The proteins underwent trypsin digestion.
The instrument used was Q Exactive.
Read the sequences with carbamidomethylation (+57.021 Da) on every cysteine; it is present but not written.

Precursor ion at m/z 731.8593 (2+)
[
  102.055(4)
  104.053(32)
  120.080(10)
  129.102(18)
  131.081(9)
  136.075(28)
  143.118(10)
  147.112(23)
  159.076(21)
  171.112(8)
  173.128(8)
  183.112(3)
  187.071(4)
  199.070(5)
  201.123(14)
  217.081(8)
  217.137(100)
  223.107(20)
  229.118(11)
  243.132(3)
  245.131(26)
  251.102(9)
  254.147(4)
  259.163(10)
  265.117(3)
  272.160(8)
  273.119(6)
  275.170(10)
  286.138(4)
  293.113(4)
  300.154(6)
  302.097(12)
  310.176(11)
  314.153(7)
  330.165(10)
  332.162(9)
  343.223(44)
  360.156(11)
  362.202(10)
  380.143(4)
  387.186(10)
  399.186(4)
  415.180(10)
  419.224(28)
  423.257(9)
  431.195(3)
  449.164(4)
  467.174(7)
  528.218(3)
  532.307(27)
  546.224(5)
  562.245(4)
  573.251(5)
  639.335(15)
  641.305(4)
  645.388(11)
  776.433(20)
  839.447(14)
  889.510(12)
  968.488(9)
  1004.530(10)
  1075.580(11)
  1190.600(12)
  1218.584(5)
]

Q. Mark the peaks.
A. 147.11 is y1 | 310.18 is y2 | 423.26 is y3 | 639.34 is y5 | 839.45 is y7 | 968.49 is y8 | 1218.58 is y10 | 245.13 is b2 | 332.16 is b3 | 129.10 is y1-18 | 314.15 is b3-18 | 217.14 is a2 | 330.17 is internal-ESI | 380.14 is internal-SYE | 467.17 is internal-SYES | 102.06 is imm(E) | 104.05 is imm(M) | 136.08 is imm(Y)

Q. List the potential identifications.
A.
1. MLSYESISELYK: 99%
Likely interfering peptide: TGLDADIMIIGSGAK (2+), giving 159.08 is b2 | 272.16 is b3 | 275.17 is y3 | 362.20 is y4 | 387.19 is b4 | 419.22 is y5 | 532.31 is y6 | 573.25 is b6 | 645.39 is y7 | 776.43 is y8 | 889.51 is y9 | 1075.58 is y11 | 1190.60 is y12